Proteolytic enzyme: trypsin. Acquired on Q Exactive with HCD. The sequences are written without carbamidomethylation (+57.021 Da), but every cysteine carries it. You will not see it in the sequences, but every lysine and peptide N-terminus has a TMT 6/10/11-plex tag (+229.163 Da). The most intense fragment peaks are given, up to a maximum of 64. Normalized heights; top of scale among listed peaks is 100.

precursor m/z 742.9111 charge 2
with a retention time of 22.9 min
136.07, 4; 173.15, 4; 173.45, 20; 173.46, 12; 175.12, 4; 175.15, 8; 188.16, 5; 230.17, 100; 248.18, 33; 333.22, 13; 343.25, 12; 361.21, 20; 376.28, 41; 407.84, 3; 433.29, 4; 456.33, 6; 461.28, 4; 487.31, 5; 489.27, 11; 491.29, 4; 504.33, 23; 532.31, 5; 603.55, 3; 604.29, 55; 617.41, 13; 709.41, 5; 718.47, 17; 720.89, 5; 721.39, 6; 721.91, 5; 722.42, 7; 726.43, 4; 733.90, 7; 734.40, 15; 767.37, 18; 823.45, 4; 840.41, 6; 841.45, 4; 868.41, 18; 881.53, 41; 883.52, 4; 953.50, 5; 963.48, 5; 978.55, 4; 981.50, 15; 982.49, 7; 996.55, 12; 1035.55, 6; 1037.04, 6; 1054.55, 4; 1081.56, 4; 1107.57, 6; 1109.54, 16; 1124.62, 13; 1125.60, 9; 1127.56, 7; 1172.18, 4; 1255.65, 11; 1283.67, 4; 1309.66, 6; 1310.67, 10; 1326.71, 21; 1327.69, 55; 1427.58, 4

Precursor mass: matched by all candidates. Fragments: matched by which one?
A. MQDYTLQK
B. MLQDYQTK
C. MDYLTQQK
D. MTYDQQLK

Answer: A (MQDYTLQK). b and y ions matched to peaks: 14 for A, 4 for B, 6 for C and 6 for D.

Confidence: very strong
Identified fragments: 136.07 is imm Y; 230.17 is cleaved tag; 333.22 is a1; 361.21 is b1; 376.28 is y1; 461.28 is a2; 487.31 is y2-NH3; 489.27 is b2; 504.33 is y2; 604.29 is b3; 617.41 is y3; 718.47 is y4; 733.90 is prec-H2O²⁺; 734.40 is prec-NH3²⁺; 767.37 is b4; 840.41 is a5; 868.41 is b5; 881.53 is y5; 953.50 is a6; 963.48 is b6-H2O; 978.55 is y6-H2O; 981.50 is b6; 996.55 is y6; 1081.56 is a7; 1107.57 is y7-NH3; 1109.54 is b7; 1124.62 is y7